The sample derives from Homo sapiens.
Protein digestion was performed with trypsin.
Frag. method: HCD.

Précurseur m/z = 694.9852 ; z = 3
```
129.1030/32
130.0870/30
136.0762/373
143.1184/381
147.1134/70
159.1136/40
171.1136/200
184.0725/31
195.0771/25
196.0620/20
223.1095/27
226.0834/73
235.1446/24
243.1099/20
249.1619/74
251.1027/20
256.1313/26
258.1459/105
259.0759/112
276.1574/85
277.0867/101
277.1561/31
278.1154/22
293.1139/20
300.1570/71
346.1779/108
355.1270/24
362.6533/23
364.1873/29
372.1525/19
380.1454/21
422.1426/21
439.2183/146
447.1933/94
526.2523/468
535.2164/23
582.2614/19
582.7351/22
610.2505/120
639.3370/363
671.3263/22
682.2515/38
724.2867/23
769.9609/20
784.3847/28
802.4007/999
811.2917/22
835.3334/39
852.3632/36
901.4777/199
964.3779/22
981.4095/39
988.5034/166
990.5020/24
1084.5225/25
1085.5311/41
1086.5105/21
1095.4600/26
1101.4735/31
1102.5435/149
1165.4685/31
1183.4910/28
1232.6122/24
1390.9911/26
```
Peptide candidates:
1) GIEM[Oxidation]YNQENSVYLSYEK [0.99]
Modified residues: oxidation on M4; Molecular formula: C91H135N21O33S; Calculated mass: 2081.9252 Da; Matched intensity: 89%; Bonds covered: 14 of 16; Protein's organism: Homo sapiens
Fragment ions:
802.4007,y6+
526.2523,y4+
143.1184,a2+
136.0762,imm. Y
639.3370,y5+
171.1136,b2+
901.4777,y7+
988.5034,y8+
1102.5435,y9+
439.2183,y3+
610.2505,b5+
259.0759,int(EM[Oxidation]-H2O)
346.1779,int(YLS-H2O)
258.1459,y2-H2O+
277.0867,int(EM[Oxidation])
447.1933,b4+
276.1574,y2+
249.1619,int(YL-CO)
300.1570,b3+
147.1134,y1+
1085.5311,y9-NH3+
835.3334,b7-NH3+
981.4095,b8+
852.3632,b7+
129.1030,y1-H2O+
277.1561,int(YL)
1165.4685,b10-NH3+
130.0870,y1-NH3+
364.1873,int(YLS)
784.3847,y6-H2O+
223.1095,int(SY-CO)
1095.4600,b9+
1084.5225,y9-H2O+
535.2164,int(YNQE)
964.3779,b8-NH3+
671.3263,y11-H2O++
278.1154,int(YN)
380.1454,int(SYE)
243.1099,int(NQ)
251.1027,int(SY)
293.1139,int(YE)
582.2614,a5+
372.1525,int(NQE)